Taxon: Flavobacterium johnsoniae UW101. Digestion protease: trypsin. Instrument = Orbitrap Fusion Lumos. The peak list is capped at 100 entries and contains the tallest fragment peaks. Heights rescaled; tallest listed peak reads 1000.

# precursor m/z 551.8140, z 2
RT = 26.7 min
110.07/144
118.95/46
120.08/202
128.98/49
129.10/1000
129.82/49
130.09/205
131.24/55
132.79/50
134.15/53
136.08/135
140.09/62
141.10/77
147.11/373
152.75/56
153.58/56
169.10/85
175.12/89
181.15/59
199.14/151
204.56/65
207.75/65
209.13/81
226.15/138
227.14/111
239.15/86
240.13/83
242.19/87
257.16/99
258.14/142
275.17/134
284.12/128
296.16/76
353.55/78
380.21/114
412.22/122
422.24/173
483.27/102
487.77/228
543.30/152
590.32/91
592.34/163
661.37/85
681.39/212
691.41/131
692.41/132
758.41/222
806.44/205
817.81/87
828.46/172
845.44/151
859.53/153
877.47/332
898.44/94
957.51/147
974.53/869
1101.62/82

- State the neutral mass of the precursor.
  1101.613 Da = 2 × (m/z − 1.00728).

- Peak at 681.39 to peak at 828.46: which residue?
  The peaks are 147.07 apart, matching phenylalanine (F) with residue mass 147.07.

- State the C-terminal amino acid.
  Lysine, symbol K.

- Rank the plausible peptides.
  {"KPADVGLFQK": 0.99}

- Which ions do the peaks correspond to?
  - immonium F, 120.08
- y1-H2O, 129.10
- y1-NH3, 130.09
- int. PA-CO, 141.10
- y1, 147.11
- int. PA, 169.10
- b2-NH3, 209.13
- b2, 226.15
- y2-H2O, 257.16
- y2-NH3, 258.14
- y2, 275.17
- int. PAD, 284.12
- b4, 412.22
- y3, 422.24
- y9 2+, 487.77
- precursor-NH3 2+, 543.30
- y5, 592.34
- b7, 681.39
- y6, 691.41
- y7, 806.44
- b8, 828.46
- y8, 877.47
- y9-NH3, 957.51
- y9, 974.53

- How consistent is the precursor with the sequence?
  Compared with the calculated m/z (551.8164), the error amounts to -4.3 ppm.

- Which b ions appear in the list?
  b2, b4, b7 and b8.

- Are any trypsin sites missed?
  No.